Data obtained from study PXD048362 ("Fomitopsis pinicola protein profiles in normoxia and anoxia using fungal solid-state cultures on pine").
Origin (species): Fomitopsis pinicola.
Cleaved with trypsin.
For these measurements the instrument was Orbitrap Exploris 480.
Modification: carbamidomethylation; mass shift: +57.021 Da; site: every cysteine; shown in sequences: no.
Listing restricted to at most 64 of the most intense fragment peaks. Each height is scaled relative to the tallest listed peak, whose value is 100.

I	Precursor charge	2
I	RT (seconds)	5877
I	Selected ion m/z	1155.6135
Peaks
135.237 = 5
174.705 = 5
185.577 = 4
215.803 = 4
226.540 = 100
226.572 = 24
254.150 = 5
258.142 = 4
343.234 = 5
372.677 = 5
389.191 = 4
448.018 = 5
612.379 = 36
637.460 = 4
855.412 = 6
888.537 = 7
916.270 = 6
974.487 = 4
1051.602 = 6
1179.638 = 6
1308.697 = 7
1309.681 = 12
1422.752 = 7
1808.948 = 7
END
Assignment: ISAVMSTAQIEQYYIPLLNR
ID confidence: 90%
Other possibilities: none
PTMs: none; Calculated monoisotopic mass: 2309.2090 Da; Precursor mass error: +1.5 ppm; Protein match: ARM repeat-containing protein (FOMPIDRAFT_1021981, S8FSW9); Position in protein: 116-135; Precursor neutral mass: 2309.212 Da; Order not fixed by the main ion series: I1-M5, S6-I10, Y14-I15, P16-R20
Explained peaks: b3-H2O (254.150), SAV internal (258.142), y5 (612.379), y7 (888.537), y8 (1051.602), y9 (1179.638), y10 (1308.697), y15 (1808.948)